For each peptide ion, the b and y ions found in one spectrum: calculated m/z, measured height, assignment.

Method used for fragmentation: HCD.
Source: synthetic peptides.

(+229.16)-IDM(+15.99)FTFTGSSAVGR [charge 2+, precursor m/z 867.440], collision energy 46
175.119/52.0 (y1)
232.140/16.0 (y2)
331.209/9.0 (y3)
343.254/35.0 (b1)
402.246/16.0 (y4)
458.281/100.0 (b2)
489.278/12.0 (y5)
576.310/6.0 (y6)
605.317/9.0 (b3)
633.331/34.0 (y7)
734.379/6.0 (y8)
752.385/5.0 (b4)
853.433/4.0 (b5)
881.448/28.0 (y9)
982.495/7.0 (y10)
1129.564/4.0 (y11)

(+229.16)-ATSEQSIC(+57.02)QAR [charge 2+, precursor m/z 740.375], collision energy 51
175.119/100.0 (y1)
246.156/22.0 (y2)
301.207/68.0 (b1)
374.215/7.0 (y3)
402.255/49.0 (b2)
489.287/49.0 (b3)
534.245/11.0 (y4)
618.330/91.0 (b4)
647.329/7.0 (y5)
734.361/7.0 (y6)
746.388/56.0 (b5)
833.420/29.0 (b6)
862.420/8.0 (y7)

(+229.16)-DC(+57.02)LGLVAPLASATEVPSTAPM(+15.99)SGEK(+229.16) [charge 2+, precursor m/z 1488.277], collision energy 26
788.417/14.3 (b5)
887.486/42.8 (b6)
893.460/28.6 (y6)
958.523/71.4 (b7)
1239.697/14.3 (b10)
1249.630/100.0 (y10)
1348.698/14.3 (y11)
1627.856/14.3 (b14)
1726.925/42.8 (b15)

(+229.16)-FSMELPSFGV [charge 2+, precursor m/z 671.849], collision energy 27
118.086/2.0 (y1)
175.108/6.0 (y2)
322.176/15.0 (y3)
409.208/2.0 (y4)
506.261/39.0 (y5)
595.311/2.0 (b3)
619.345/2.0 (y6)
724.354/30.0 (b4)
837.438/100.0 (b5)
1021.523/22.0 (b7)
1168.591/4.0 (b8)
1225.612/2.0 (b9)

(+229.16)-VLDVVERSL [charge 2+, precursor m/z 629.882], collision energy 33
132.102/4.0 (y1)
219.134/19.0 (y2)
329.239/54.0 (b1)
375.235/35.0 (y3)
442.323/15.0 (b2)
504.278/4.0 (y4)
520.819/75.0 (b7²⁺)
557.350/100.0 (b3)
564.335/22.0 (b8²⁺)
603.346/6.0 (y5)
656.418/28.0 (b4)
702.414/62.0 (y6)
755.486/22.0 (b5)
817.441/12.0 (y7)
884.529/15.0 (b6)
930.525/24.0 (y8)

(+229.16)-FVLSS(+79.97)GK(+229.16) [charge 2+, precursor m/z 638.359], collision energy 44
376.276/49.0 (y1)
377.239/100.0 (b1)
433.297/26.0 (y2)
476.307/69.0 (b2)
589.391/52.0 (b3)
676.423/7.0 (b4)